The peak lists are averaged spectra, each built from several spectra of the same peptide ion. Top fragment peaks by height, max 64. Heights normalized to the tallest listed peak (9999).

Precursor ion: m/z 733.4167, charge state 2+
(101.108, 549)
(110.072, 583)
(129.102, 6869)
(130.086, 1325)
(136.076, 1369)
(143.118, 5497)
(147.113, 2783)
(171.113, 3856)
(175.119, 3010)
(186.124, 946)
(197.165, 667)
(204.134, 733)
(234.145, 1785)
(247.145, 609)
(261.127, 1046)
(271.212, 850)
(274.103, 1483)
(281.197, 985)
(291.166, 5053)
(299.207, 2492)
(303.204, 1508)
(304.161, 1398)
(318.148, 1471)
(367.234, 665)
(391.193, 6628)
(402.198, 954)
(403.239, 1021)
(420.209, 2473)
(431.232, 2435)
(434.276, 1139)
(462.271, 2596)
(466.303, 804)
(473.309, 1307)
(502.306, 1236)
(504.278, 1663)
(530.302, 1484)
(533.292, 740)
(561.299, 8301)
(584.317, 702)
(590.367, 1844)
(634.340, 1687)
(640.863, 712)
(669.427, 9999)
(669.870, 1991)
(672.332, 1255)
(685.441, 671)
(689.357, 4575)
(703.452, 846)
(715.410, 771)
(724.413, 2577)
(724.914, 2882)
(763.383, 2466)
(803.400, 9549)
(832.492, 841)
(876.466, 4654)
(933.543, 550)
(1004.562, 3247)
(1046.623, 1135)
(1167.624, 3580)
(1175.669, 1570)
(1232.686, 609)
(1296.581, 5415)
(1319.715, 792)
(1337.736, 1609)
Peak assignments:
y1	147.113
y2	234.145
y3	291.166
y4	420.209
y5	533.292
y6	634.340
y7	763.383
y8	876.466
y9	1004.562
y10	1167.624
y10++	584.317
y11++	640.863
y12	1337.736
b2	186.124
b3	299.207
b4	462.271
b5	590.367
b6	703.452
b7	832.492
b8	933.543
b9	1046.623
b10	1175.669
b11	1232.686
b12	1319.715
y1-H2O	129.102
y1-NH3	130.086
y4-H2O	402.198
b3-H2O	281.197
b6-H2O	685.441
a1	101.108
a3	271.212
a4	434.276
precursor-H2O++	724.413
internal-EGS	274.103
imm(Y)	136.076
precursor-H2O++ isotope	724.914
Top candidate: KGIYKLETIEGSK (likely, 75%) / KGIYKLETLEGSK (long shot, 20%)

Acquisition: The biological source of the sample is Escherichia coli. Tandem mass spectra were obtained by HCD.